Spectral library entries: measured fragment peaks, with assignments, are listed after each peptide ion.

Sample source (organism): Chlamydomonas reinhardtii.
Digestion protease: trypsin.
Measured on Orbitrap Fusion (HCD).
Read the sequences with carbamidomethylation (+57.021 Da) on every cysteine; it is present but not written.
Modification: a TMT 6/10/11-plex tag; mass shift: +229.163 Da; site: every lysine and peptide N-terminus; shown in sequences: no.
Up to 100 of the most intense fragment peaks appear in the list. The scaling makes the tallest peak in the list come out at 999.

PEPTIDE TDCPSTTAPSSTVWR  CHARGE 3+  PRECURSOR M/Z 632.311
* 116.0167 -> 24
* 133.0420 -> 13 (immonium C(cam))
* 139.0856 -> 12
* 157.0974 -> 58 (int(PS-28))
* 167.0816 -> 48 (int(PS-18))
* 173.4627 -> 14
* 173.4817 -> 20
* 175.1195 -> 30 (y1)
* 185.0924 -> 78 (int(PS))
* 230.1703 -> 11 (whole tag)
* 250.1179 -> 14
* 254.1126 -> 13
* 256.1287 -> 11 (int(APS))
* 303.6411 -> 32
* 306.6646 -> 21
* 325.1511 -> 10
* 331.2163 -> 11 (b1)
* 344.1724 -> 20 (y2-17)
* 351.1677 -> 24
* 352.1680 -> 41
* 355.1615 -> 14
* 361.1965 -> 20 (y2)
* 372.6808 -> 12
* 373.1729 -> 41 (int(PSST))
* 381.6862 -> 43
* 386.6782 -> 33
* 395.6837 -> 79
* 416.7194 -> 119 (y7(2+))
* 423.2054 -> 13
* 428.1974 -> 33
* 437.2026 -> 31
* 446.2457 -> 105 (b2)
* 454.2283 -> 17
* 456.7053 -> 13
* 460.2671 -> 13 (y3)
* 463.2718 -> 52
* 464.7241 -> 14
* 465.7185 -> 18
* 469.7158 -> 63
* 472.2390 -> 12 (int(PSSTV))
* 478.7210 -> 137
* 487.7261 -> 83
* 500.2432 -> 46
* 514.2411 -> 12
* 515.2664 -> 59
* 561.3167 -> 21 (y4)
* 578.2800 -> 40 (a3)
* 605.2740 -> 24
* 606.2767 -> 574 (b3)
* 608.2718 -> 13
* 648.3595 -> 67
* 717.3655 -> 11 (y6-18)
* 735.3793 -> 168 (y6)
* 745.3579 -> 12
* 762.3705 -> 28 (a5)
* 772.3531 -> 51 (b5-18)
* 788.4104 -> 12
* 789.3712 -> 11
* 790.3615 -> 138 (b5)
* 814.4261 -> 44 (y7-18)
* 815.4161 -> 36
* 832.4329 -> 999 (y7)
* 847.3897 -> 14
* 863.4122 -> 19 (a6)
* 873.3953 -> 72 (b6-18)
* 891.4081 -> 47 (b6)
* 903.4693 -> 137 (y8)
* 930.4358 -> 12
* 948.4329 -> 19
* 956.4360 -> 14
* 964.4595 -> 14 (a7)
* 974.4473 -> 83 (b7-18)
* 992.4565 -> 57 (b7)
* 1004.5197 -> 116 (y9)
* 1006.5087 -> 11
* 1027.4658 -> 11
* 1035.5034 -> 14 (a8)
* 1045.4796 -> 22 (b8-18)
* 1063.4967 -> 64 (b8)
* 1069.5403 -> 12
* 1105.5759 -> 51
* 1107.6425 -> 18
* 1156.5734 -> 23
Confidence in the match: 99%

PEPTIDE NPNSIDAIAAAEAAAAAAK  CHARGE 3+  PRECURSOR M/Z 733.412
* 104.6071 -> 14
* 115.0860 -> 20 (int(AA-28))
* 143.0817 -> 61 (int(AA))
* 169.0967 -> 12
* 173.4759 -> 34
* 185.1276 -> 14 (int(AI))
* 201.0874 -> 83 (int(AE))
* 214.1188 -> 57 (int(AAA))
* 229.1172 -> 18 (int(ID))
* 230.1705 -> 78 (whole tag)
* 254.1124 -> 16 (int(AAE-18))
* 256.1650 -> 15 (int(AIA))
* 272.1243 -> 118 (int(AAE))
* 285.1543 -> 25 (int(AAAA))
* 300.1543 -> 16 (int(IDA))
* 315.1665 -> 17 (int(NSI))
* 321.6737 -> 21
* 325.1499 -> 16
* 343.1613 -> 126 (int(AAAE))
* 344.2131 -> 53 (b1)
* 345.2046 -> 23
* 356.1954 -> 12
* 369.2157 -> 40
* 369.7054 -> 15
* 375.2729 -> 14
* 376.2758 -> 412 (y1)
* 378.2170 -> 64
* 396.1867 -> 12
* 409.2076 -> 12
* 414.1985 -> 43
* 426.7246 -> 17
* 427.2192 -> 44
* 435.7302 -> 163
* 446.3104 -> 17
* 447.3131 -> 689 (y2)
* 462.2451 -> 12
* 470.7466 -> 13
* 471.2483 -> 483
* 477.3213 -> 19
* 485.2373 -> 28
* 504.7865 -> 21
* 513.7891 -> 28
* 517.3486 -> 25
* 518.3506 -> 731 (y3)
* 518.7875 -> 17
* 519.2790 -> 13
* 527.2828 -> 18
* 527.7906 -> 696
* 554.3038 -> 18
* 554.8007 -> 26
* 555.3078 -> 46 (b3)
* 556.2714 -> 15
* 562.8060 -> 29
* 563.3093 -> 999
* 571.3766 -> 17 (y4-18)
* 588.3824 -> 21
* 589.3879 -> 679 (y4)
* 592.3492 -> 16
* 598.3235 -> 17
* 598.8279 -> 717
* 609.3105 -> 12
* 624.3306 -> 17 (b4-18)
* 633.8455 -> 16
* 634.3467 -> 401
* 642.3379 -> 87 (b4)
* 659.4216 -> 18
* 660.4252 -> 521 (y5)
* 689.4048 -> 65
* 698.8690 -> 175
* 708.3745 -> 19
* 730.4532 -> 12
* 731.4628 -> 370 (y6)
* 737.4129 -> 20 (b5-18)
* 755.4260 -> 86 (b5)
* 769.9054 -> 43
* 779.4177 -> 23
* 790.4450 -> 19
* 802.4999 -> 200 (y7)
* 804.4953 -> 14
* 836.4329 -> 43
* 870.4522 -> 170 (b6)
* 897.5195 -> 24
* 898.5229 -> 37
* 913.5064 -> 16
* 931.5422 -> 117 (y8)
* 940.4868 -> 19
* 941.4901 -> 686 (b7)
* 1002.5812 -> 64 (y9)
* 1026.5734 -> 11 (a8)
* 1036.5547 -> 11 (b8-18)
* 1050.5387 -> 13
* 1054.5748 -> 316 (b8)
* 1073.6149 -> 41 (y10)
* 1121.5696 -> 19
* 1125.6117 -> 230 (b9)
* 1144.6525 -> 26 (y11)
* 1196.6476 -> 152 (b10)
* 1267.6892 -> 43 (b11)
* 1334.6826 -> 15
* 1396.7358 -> 17 (b12)
Confidence in the match: 99%

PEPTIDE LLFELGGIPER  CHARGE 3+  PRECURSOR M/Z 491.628
* 102.0551 -> 62 (immonium E)
* 120.0809 -> 145 (immonium F)
* 143.1180 -> 28 (int(LG-28))
* 171.1131 -> 21 (int(LG))
* 173.4745 -> 13
* 175.1192 -> 132 (y1)
* 197.1288 -> 13
* 199.1081 -> 15 (int(PE-28))
* 201.1111 -> 79 (y3(2+))
* 215.1394 -> 12
* 227.1028 -> 38 (int(PE))
* 228.1343 -> 31 (int(LGG))
* 230.1707 -> 33 (whole tag)
* 244.1296 -> 19
* 277.1184 -> 24 (int(FE))
* 287.1343 -> 14 (y2-17)
* 304.1617 -> 23 (y2)
* 313.2241 -> 23
* 315.2601 -> 33 (a1)
* 341.1831 -> 17
* 343.2545 -> 119 (b1)
* 366.2252 -> 10
* 383.2039 -> 17 (y3-18)
* 384.1880 -> 180 (y3-17)
* 401.2147 -> 534 (y3)
* 428.3433 -> 25 (a2)
* 455.3386 -> 18
* 456.3391 -> 414 (b2)
* 514.2991 -> 34 (y4)
* 571.3209 -> 238 (y5)
* 575.4128 -> 51 (a3)
* 602.4063 -> 19
* 603.4081 -> 459 (b3)
* 611.3138 -> 11 (y6-17)
* 628.3423 -> 927 (y6)
* 704.4553 -> 130 (a4)
* 731.4501 -> 42
* 732.4510 -> 999 (b4)
* 741.4269 -> 203 (y7)
* 817.5396 -> 12 (a5)
* 845.5352 -> 55 (b5)
* 852.4623 -> 23 (y8-18)
* 870.4696 -> 27 (y8)
* 902.5574 -> 53 (b6)
* 931.5817 -> 11 (a7)
* 941.5685 -> 17 (b7-18)
* 959.5789 -> 181 (b7)
Confidence in the match: 99%